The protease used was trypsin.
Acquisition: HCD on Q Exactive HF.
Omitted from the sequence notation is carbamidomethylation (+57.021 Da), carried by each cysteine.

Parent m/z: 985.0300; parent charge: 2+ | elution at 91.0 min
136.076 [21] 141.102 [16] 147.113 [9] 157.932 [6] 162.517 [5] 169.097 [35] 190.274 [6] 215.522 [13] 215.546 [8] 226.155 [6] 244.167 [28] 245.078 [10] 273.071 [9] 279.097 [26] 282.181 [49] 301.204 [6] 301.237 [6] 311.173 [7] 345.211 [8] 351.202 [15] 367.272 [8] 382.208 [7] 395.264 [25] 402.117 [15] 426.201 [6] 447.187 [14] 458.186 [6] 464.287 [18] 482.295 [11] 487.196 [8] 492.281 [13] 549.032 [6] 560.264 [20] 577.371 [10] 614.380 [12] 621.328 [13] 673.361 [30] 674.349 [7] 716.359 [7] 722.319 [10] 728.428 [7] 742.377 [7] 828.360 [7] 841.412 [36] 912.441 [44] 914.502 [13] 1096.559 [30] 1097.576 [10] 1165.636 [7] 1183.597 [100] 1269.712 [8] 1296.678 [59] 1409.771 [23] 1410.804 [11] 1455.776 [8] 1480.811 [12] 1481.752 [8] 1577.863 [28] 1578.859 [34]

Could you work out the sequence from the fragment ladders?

The precursor m/z of 985.0300 at charge 2+ translates to a neutral mass of 1968.045 Da.

y ions read from the C-terminal end; the starting point is water plus a proton (19.018):
y1 147.113: +128.095 = K
y2 244.167: +97.054 = P
y3 345.211: +101.044 = T
y4 492.281: +147.070 = F
y5 621.328: +129.047 = E
y7 841.412: +220.084 = a gap (could be G + Y, in either order)
y8 912.441: +71.029 = A
y10 1096.559: +184.118 = a gap (could be A + L/I, in either order)
y11 1183.597: +87.038 = S
y12 1296.678: +113.081 = L/I
y13 1409.771: +113.093 = L/I
y14 1480.811: +71.040 = A
y15 1577.863: +97.052 = P
Difference between MH+ and the last y ion: 391.19 = residues left unassigned

b ions: N-terminus first, starting mass one proton (1.007):
b2 279.097: +278.090 = a gap (could be D + Y, or F + M, or M + M(+15.99), in either order)
b? 560.264: +281.167 = residues left unassigned
b? 673.361: +113.097 = L/I

From b 279.097, y 1577.863 and the neutral mass: 113.10 = L/I

From these steps alone: [gap 278.090]LPALLS[gap 184.118]A[gap 220.084]EFTPK. Mass does not tell L from I, so L stands for either.

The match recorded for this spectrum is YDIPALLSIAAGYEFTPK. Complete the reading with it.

YD weighs 278.090, for the gap of 278.090.
IA weighs 184.121, for the gap of 184.118.
GY weighs 220.085, for the gap of 220.084.
Its calculated mass is 1968.024 Da, and the precursor gives 1968.045.

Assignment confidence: 0.90
Peak labels:
- imm(Y), 136.076
- internal PA-CO, 141.102
- y1, 147.113
- internal PA, 169.097
- y2-H2O, 226.155
- y2, 244.167
- b2, 279.097
- internal IPA, 282.181
- y3, 345.211
- internal IPAL, 395.264
- internal PALLS, 482.295
- y4, 492.281
- b5, 560.264
- y5, 621.328
- b6, 673.361
- y7, 841.412
- y8, 912.441
- y10, 1096.559
- y11, 1183.597
- y12, 1296.678
- y13, 1409.771
- y14, 1480.811
- y15, 1577.863
- y15 M+1, 1578.859